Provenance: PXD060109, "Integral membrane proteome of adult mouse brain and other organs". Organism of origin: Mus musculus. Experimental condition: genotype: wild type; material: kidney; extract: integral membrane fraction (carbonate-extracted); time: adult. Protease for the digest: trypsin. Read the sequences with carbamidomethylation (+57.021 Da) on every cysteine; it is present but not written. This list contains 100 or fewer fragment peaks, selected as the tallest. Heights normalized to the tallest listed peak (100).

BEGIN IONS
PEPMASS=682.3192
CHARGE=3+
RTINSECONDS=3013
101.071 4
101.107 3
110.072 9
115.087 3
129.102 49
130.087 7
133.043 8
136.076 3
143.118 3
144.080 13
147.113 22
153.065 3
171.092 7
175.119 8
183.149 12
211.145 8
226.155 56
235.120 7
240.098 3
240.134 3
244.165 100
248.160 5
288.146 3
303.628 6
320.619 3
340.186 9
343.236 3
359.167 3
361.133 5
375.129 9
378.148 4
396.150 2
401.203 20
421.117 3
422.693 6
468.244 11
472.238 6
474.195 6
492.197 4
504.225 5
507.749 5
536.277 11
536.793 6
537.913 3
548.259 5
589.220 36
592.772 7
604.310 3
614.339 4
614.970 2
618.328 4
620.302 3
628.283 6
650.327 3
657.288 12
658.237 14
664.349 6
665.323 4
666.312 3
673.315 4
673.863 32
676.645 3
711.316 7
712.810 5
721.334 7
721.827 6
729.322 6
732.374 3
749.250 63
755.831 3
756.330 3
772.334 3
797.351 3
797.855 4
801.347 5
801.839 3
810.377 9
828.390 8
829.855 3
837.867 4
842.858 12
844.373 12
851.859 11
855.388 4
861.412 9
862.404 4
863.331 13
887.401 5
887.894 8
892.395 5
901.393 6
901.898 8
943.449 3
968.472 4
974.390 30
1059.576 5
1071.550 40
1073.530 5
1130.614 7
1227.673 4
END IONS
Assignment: SDRDDCPKPLEQCTVPK
Certainty: secure, 99%
Mods: only the fixed ones
Elemental formula: C83H137N25O31S2
Explained intensity: 62%
Bonds covered: 12 of 16
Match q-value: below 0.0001
Observed mass: 2043.936 Da
Stretches of unproven order: S1-D2, P7-K8, P9-L10, C13-T14
Fragment matches:
m/z 244.165: y2+
m/z 749.250: b6+
m/z 226.155: y2-H2O+
m/z 129.102: y1-H2O+
m/z 1071.550: y9+
m/z 589.220: b5+
m/z 974.390: b8+
m/z 147.113: y1+
m/z 183.149: int PL-CO
m/z 842.858: b14-H2O++
m/z 657.288: b11++
m/z 536.277: y9++
m/z 468.244: int PLEQ
m/z 851.859: b14++
m/z 375.129: b6++
m/z 340.186: int PLE
m/z 861.412: y7+
m/z 901.898: b15++ isotope
m/z 133.043: Imm-C(cam)
m/z 211.145: int PL
m/z 130.087: y1-NH3+
m/z 592.772: b10++
m/z 901.393: b15++
m/z 422.693: y7-NH3++
m/z 474.195: b4+
m/z 729.322: int PLEQCT
m/z 712.810: b12-NH3++
m/z 892.395: b15-H2O++
m/z 101.071: Imm-Q
m/z 343.236: y3+
m/z 732.374: y6+
m/z 359.167: b3+
m/z 676.645: prec-NH3+++
m/z 101.107: Imm-K
m/z 604.310: y5+
m/z 614.970: y15+++